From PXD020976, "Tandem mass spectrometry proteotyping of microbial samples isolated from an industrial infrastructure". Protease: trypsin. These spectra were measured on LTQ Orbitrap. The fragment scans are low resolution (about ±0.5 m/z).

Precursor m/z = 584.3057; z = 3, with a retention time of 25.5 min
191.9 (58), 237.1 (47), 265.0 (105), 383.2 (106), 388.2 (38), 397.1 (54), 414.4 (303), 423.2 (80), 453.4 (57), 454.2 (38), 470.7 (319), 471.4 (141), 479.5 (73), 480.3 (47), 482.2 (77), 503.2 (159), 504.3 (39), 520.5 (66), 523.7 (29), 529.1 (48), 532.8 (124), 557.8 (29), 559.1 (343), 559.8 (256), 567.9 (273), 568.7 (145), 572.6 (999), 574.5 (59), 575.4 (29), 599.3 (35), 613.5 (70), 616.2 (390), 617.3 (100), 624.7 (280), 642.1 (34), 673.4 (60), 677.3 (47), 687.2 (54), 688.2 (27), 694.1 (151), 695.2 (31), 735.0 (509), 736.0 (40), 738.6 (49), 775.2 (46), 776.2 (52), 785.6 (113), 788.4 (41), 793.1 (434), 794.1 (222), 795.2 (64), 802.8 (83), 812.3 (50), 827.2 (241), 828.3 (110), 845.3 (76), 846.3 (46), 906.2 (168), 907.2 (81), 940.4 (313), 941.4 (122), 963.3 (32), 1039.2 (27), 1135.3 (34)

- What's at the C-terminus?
  Lysine, K.

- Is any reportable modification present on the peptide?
  None.

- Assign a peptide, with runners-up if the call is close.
  YTDQWVIGTALDLQK [99%]

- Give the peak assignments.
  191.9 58 unknown
237.1 47 a2
265.0 105 b2
383.2 106 unknown
388.2 38 y3
397.1 54 unknown
414.4 303 y8-H2O++
423.2 80 y8++
453.4 57 unknown
454.2 38 unknown
470.7 319 y9-H2O++
471.4 141 unknown
479.5 73 unknown
480.3 47 unknown
482.2 77 b8++
503.2 159 y4
504.3 39 y4 iso1
520.5 66 unknown
523.7 29 unknown
529.1 48 unknown
532.8 124 b9++
557.8 29 unknown
559.1 343 b10-H2O++
559.8 256 unknown
567.9 273 b10++
568.7 145 unknown
572.6 999 unknown
574.5 59 unknown
575.4 29 unknown
599.3 35 y5-NH3
613.5 70 unknown
616.2 390 y5
617.3 100 y5 iso1
624.7 280 b11++
642.1 34 unknown
673.4 60 unknown
677.3 47 unknown
687.2 54 y6
688.2 27 y6 iso1
694.1 151 b5
695.2 31 b5 iso1
735.0 509 unknown
736.0 40 unknown
738.6 49 unknown
775.2 46 b6-H2O
776.2 52 b6-NH3
785.6 113 unknown
788.4 41 y7
793.1 434 b6
794.1 222 b6 iso1
795.2 64 unknown
802.8 83 b14++
812.3 50 unknown
827.2 241 y8-H2O
828.3 110 y8-H2O iso1
845.3 76 y8
846.3 46 y8 iso1
906.2 168 b7
907.2 81 b7 iso1
940.4 313 unknown
941.4 122 unknown
963.3 32 b8
1039.2 27 unknown
1135.3 34 unknown

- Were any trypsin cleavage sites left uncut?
  Zero.